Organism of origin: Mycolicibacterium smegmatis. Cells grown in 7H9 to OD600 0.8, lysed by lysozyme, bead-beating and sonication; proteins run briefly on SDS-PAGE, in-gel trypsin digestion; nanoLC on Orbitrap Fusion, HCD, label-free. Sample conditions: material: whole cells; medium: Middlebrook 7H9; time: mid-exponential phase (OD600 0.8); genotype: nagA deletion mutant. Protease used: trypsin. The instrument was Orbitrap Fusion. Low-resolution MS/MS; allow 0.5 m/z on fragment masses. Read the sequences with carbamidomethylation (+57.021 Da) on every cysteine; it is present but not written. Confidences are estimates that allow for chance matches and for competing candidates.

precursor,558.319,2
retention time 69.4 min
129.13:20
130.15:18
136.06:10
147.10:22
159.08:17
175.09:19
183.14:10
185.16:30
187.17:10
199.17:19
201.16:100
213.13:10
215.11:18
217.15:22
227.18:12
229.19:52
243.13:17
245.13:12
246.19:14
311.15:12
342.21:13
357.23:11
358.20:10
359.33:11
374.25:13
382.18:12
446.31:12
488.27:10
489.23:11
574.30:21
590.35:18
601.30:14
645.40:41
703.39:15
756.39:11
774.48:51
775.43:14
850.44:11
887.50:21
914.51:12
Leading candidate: DLIEAGASIVK 99%
PTMs: none; Explained intensity: 52%; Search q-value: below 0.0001; Protein's organism: Mycolicibacterium smegmatis
Annotated peaks: 201.16 is a2+ | 229.19 is b2+ | 774.48 is y8+ | 645.40 is y7+ | 147.10 is y1+ | 887.50 is y9+ | 574.30 is y6+ | 129.13 is y1-H2O+ | 246.19 is y2+ | 775.43 is y8+ isotope | 342.21 is b3+ | 446.31 is y4+ | 359.33 is y3+ | 756.39 is y8-H2O+